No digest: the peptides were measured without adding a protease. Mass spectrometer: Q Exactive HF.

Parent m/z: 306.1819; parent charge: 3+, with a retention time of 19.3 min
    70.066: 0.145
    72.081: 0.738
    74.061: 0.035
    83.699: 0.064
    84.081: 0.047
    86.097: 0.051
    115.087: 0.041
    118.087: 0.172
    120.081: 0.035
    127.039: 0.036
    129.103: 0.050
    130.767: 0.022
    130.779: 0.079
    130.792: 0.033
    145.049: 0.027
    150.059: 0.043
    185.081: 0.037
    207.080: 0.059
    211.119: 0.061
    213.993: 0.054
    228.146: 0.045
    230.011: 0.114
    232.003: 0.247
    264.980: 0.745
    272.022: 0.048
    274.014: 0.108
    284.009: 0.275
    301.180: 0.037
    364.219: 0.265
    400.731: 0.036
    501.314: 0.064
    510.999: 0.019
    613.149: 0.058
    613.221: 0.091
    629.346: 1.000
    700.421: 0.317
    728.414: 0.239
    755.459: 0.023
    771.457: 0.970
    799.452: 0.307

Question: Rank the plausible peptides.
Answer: ARTSGRVAV
How sure: 0.99

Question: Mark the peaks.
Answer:
* 629.346 = b6
* 771.457 = a8
* 72.081 = V immonium
* 700.421 = a7
* 799.452 = b8
* 728.414 = b7
* 118.087 = y1
* 501.314 = y5
* 211.119 = b2-NH3
* 228.146 = b2
* 74.061 = T immonium

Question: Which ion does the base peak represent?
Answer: That peak, m/z 629.346, is b6: the first 6 residues (ARTSGR), charge 1+.

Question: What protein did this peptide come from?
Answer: Prelamin-A/C (LMNA, P02545), residues 434 to 442.